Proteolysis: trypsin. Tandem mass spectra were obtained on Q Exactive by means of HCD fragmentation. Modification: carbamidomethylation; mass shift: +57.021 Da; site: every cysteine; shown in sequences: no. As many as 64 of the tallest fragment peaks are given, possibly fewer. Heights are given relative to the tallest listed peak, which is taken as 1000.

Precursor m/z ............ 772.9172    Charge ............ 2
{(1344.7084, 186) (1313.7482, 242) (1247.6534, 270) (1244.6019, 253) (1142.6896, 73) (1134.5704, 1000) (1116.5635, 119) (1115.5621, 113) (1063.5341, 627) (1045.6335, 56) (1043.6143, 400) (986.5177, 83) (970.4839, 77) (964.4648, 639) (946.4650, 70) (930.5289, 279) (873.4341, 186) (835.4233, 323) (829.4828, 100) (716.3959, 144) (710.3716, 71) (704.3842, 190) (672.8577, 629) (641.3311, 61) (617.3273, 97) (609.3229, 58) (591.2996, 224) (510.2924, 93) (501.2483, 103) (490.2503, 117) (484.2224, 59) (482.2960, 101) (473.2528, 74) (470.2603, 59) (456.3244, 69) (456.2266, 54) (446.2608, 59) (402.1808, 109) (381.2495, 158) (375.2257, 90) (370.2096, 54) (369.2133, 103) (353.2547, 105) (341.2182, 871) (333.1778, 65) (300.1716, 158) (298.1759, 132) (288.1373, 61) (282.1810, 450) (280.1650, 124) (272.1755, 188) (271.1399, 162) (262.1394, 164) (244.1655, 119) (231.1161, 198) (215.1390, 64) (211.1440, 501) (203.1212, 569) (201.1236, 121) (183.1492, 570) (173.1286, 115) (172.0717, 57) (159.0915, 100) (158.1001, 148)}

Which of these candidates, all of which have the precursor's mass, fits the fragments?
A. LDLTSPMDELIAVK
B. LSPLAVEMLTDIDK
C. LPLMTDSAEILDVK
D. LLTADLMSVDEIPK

It's B: LSPLAVEMLTDIDK.

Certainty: very strong, 99%
Matched peaks: y10+ (1134.5704), y8+ (964.4648), y12++ (672.8577), y9+ (1063.5341), int(PL-CO) (183.1492), int(PL) (211.1440), int(PLA) (282.1810), y7+ (835.4233), y11+ (1247.6534), y5+ (591.2996), y6+ (704.3842), y12+ (1344.7084), y2+ (262.1394), int(PLAV) (381.2495), b3+ (298.1759), b3-H2O+ (280.1650), b2+ (201.1236), y10-H2O+ (1116.5635), y4+ (490.2503), a2+ (173.1286), int(SPLA) (369.2133), b5+ (482.2960), int(PLAVE) (510.2924), y3+ (375.2257), int(LT) (215.1390), int(PLAVEM) (641.3311)
Likely interfering peptide: MVGNVLTIVFEPPK/2 at m/z 772.43, with b2+ (231.1161), y2+ (244.1655), b3+ (288.1373), y3+ (341.2182), b4+ (402.1808), y4+ (470.2603), b5+ (501.2483), y5+ (617.3273), y6+ (716.3959), y7+ (829.4828), y8+ (930.5289), y9+ (1043.6143), y10+ (1142.6896), y12+ (1313.7482)